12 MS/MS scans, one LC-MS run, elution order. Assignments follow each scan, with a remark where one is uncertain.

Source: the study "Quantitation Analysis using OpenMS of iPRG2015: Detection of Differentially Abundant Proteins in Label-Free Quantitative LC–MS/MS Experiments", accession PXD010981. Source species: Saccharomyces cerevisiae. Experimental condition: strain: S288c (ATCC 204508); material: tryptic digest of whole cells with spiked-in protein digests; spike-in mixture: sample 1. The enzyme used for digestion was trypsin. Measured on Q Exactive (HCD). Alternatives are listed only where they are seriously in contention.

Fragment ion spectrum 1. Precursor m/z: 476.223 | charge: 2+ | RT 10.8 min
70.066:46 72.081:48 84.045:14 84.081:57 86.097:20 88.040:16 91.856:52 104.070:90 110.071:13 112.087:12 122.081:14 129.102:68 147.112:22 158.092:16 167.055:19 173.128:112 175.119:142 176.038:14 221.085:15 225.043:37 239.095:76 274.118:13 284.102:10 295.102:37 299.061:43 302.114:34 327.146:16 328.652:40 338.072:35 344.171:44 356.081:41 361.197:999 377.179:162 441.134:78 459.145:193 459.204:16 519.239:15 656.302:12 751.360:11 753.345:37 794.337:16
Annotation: no ion series assigned
Suggested sequence: unidentified

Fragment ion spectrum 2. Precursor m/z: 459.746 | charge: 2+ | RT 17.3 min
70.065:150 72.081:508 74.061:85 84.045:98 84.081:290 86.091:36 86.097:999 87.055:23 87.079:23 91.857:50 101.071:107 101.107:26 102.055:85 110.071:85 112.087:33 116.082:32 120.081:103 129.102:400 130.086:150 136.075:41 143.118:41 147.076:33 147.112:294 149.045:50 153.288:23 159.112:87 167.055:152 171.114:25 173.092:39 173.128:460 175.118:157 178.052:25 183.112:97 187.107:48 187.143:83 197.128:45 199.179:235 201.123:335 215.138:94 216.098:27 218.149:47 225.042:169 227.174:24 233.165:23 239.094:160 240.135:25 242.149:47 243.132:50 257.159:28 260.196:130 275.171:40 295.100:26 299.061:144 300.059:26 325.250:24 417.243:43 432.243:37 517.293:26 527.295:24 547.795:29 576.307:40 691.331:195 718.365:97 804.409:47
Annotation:
y1: 147.11
y2: 218.15
y5: 517.29
y7: 718.37
b2: 201.12
y1-18: 129.10
y1-17: 130.09
b2-18: 183.11
a1: 74.06
a2: 173.13
imm(P): 70.07
imm(V): 72.08
imm(K-17): 84.08
imm(N): 87.06
imm(K): 101.11
Suggested sequence: TVSNPTTAK - toss-up

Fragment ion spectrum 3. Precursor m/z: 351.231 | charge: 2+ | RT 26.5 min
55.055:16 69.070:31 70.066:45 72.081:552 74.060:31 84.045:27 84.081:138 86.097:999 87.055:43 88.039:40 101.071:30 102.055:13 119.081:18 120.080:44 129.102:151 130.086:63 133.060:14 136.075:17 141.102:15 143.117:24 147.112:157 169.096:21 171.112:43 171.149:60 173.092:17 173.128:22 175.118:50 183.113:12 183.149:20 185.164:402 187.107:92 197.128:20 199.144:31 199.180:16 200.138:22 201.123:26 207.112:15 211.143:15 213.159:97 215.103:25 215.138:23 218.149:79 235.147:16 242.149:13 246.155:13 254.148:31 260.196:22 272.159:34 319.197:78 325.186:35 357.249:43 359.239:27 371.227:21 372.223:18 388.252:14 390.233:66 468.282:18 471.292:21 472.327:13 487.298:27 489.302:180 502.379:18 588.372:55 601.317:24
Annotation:
y1: 147.11
y2: 218.15
y3: 319.20
y4: 390.23
y5: 489.30
y6: 588.37
b2: 213.16
y1-18: 129.10
y1-17: 130.09
y2-18: 200.14
y2-17: 201.12
y4-18: 372.22
y4-17^2: 187.11
y5-18: 471.29
a2: 185.16
internal VA-28: 143.12
internal VA: 171.11
internal VV-28: 171.15
internal AT: 173.09
internal VV: 199.14
internal VAT-18: 254.15
internal VAT: 272.16
internal VVAT: 371.23
imm(V): 72.08
imm(T): 74.06
imm(K-17): 84.08
imm(L/I): 86.10
Suggested sequence: IVVATAK - very likely

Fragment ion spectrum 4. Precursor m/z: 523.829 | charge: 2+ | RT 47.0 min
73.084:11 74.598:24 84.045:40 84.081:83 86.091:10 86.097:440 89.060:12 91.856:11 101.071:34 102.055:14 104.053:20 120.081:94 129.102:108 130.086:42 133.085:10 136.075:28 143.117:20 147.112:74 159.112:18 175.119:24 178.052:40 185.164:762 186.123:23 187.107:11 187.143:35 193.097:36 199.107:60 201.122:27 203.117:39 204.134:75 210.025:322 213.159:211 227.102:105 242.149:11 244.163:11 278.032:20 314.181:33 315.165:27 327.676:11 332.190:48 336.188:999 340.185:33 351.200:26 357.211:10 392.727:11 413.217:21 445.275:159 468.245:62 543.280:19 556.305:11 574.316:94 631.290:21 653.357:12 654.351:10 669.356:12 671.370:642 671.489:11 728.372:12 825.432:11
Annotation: no ion series assigned
Suggested sequence: not identified

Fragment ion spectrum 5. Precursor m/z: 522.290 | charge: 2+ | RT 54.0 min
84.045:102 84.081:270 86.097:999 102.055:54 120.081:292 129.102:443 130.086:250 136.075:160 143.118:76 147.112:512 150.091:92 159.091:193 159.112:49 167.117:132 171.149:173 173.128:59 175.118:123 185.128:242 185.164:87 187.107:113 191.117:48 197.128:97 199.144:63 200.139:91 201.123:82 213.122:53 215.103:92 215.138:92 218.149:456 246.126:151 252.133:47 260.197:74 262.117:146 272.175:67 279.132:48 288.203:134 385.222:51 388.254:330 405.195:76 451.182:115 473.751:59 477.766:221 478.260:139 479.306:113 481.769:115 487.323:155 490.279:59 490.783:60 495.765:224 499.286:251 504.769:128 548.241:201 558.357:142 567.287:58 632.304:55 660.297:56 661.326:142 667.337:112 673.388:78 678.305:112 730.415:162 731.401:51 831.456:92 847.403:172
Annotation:
y1: 147.11
y2: 218.15
y7: 731.40
y1-18: 129.10
y1-17: 130.09
y2-18: 200.14
y2-17: 201.12
imm(E-18): 84.05
imm(K-17): 84.08
imm(L/I): 86.10
imm(E): 102.06
Suggested sequence: QLASPESIAK - toss-up

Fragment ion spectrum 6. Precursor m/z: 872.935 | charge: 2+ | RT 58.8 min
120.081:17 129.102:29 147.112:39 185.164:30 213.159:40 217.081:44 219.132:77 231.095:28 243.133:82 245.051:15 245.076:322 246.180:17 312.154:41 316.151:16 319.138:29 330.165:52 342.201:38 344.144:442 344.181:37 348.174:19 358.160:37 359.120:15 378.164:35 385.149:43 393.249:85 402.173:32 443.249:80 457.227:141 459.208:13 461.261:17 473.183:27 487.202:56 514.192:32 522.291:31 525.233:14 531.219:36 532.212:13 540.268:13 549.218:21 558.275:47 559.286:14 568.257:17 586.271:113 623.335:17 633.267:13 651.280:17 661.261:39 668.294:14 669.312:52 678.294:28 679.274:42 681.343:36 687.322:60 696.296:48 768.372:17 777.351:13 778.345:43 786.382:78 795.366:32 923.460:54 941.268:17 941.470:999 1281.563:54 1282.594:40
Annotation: no ion series assigned
Suggested sequence: no confident match

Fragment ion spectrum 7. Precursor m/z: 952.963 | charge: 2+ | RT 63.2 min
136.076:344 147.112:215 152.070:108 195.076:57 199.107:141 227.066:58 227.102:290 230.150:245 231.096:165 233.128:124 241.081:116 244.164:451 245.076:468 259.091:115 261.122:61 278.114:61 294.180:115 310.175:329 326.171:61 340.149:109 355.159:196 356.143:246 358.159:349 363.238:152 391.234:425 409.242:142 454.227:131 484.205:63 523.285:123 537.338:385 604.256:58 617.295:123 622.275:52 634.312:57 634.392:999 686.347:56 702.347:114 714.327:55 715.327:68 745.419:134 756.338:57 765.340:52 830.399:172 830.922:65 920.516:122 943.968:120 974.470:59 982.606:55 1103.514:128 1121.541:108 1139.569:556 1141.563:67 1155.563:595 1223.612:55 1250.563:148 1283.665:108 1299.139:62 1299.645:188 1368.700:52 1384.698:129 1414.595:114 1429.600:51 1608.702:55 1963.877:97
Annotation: no ion series assigned
Suggested sequence: unidentified

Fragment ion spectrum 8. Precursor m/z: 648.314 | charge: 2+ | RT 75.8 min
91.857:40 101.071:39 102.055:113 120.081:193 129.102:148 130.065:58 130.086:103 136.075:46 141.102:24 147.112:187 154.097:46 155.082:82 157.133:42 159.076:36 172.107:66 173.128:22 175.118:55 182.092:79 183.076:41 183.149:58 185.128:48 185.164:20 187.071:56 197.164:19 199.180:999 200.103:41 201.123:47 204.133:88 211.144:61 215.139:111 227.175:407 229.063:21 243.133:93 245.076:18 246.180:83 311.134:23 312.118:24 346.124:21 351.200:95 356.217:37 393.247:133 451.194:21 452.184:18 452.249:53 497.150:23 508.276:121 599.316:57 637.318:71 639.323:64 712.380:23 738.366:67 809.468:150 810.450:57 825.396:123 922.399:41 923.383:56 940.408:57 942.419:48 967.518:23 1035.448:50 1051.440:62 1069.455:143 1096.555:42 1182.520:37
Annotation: no ion series assigned
Suggested sequence: no peptide assigned

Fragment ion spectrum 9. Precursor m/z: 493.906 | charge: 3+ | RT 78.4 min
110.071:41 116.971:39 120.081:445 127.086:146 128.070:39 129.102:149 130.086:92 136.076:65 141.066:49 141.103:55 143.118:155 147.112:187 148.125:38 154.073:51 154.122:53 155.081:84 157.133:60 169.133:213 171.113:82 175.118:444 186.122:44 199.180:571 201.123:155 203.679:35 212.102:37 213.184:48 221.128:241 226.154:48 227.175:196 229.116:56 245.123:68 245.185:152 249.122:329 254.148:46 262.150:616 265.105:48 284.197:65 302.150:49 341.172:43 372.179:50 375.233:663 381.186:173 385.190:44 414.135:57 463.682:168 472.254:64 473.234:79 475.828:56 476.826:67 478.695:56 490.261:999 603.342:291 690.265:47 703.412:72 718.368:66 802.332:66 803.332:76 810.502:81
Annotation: no ion series assigned
Suggested sequence: not identified

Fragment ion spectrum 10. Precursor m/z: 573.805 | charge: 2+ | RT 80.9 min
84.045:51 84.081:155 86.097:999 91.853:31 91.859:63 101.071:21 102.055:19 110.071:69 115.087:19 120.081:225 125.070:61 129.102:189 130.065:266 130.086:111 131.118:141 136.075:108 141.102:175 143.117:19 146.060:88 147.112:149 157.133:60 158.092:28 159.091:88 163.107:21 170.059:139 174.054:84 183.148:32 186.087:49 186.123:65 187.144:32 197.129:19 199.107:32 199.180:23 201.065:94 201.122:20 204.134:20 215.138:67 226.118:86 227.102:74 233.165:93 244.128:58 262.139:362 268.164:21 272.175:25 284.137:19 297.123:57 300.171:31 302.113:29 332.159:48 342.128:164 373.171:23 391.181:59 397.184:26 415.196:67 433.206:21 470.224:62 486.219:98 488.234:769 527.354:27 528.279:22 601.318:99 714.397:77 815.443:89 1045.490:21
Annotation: no ion series assigned
Suggested sequence: unknown

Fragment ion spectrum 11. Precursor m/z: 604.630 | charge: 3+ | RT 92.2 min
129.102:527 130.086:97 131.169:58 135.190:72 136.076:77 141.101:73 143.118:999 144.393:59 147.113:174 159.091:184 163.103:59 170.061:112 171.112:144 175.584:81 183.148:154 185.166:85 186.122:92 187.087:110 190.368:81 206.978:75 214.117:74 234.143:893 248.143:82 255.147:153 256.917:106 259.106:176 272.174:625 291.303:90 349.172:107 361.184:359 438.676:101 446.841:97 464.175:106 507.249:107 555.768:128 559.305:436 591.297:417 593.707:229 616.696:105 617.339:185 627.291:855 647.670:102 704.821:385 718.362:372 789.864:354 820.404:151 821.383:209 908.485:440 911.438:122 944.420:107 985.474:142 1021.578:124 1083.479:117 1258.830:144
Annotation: no ion series assigned
Suggested sequence: no confident match

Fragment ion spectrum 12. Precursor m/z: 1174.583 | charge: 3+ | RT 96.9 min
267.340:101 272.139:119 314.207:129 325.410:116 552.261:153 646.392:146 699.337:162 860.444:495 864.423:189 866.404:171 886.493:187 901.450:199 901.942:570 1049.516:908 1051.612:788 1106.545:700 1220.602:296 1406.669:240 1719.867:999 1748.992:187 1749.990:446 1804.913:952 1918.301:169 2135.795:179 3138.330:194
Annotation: no ion series assigned
Suggested sequence: no confident match